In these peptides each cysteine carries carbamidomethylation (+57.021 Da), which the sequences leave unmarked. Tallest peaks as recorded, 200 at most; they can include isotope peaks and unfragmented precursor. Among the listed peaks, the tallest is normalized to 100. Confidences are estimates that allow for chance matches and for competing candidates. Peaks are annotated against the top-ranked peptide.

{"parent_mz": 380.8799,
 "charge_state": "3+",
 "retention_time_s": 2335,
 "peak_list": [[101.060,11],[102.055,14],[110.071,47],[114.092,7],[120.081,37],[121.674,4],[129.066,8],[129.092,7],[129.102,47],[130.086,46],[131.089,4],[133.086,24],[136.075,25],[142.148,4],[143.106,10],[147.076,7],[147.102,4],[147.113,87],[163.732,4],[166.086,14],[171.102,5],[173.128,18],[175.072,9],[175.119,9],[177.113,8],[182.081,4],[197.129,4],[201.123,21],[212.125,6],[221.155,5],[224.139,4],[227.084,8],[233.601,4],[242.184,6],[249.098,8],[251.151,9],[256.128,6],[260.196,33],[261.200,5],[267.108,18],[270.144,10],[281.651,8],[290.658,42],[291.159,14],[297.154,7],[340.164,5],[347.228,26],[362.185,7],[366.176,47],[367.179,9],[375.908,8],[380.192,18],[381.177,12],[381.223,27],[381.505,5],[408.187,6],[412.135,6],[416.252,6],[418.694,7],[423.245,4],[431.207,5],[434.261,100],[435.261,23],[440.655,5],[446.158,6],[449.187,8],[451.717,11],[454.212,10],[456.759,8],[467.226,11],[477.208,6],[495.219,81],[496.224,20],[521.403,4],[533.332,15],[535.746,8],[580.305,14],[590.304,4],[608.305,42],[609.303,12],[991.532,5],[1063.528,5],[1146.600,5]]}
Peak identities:
102.055 imm. E
110.071 imm. H
129.102 y1-H2O
130.086 y1-NH3
131.089 y1-NH3 isotope
147.076 int. SS-CO
147.113 y1
175.072 int. SS
201.123 a2
242.184 y2-H2O
249.098 int. HE-H2O
251.151 int. LH
260.196 y2
261.200 y2 isotope
267.108 int. HE
347.228 y3
362.185 int. LHE-H2O
366.176 b3
367.179 b3 isotope
380.192 int. LHE
416.252 y4-H2O
434.261 y4
435.261 y4 isotope
456.759 y8++
467.226 a4
477.208 b4-H2O
495.219 b4
496.224 b4 isotope
533.332 y5
580.305 a5
608.305 b5
609.303 b5 isotope
Best candidate: DLHELVSSIK (very strong, 99%)
Share of listed intensity explained: 63%
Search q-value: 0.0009
Measured neutral mass: 1139.618 Da
Order not fixed by the main ion series: D1-L2

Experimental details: The enzyme used for digestion was trypsin. Fragmentation by HCD; spectra measured on Q Exactive HF.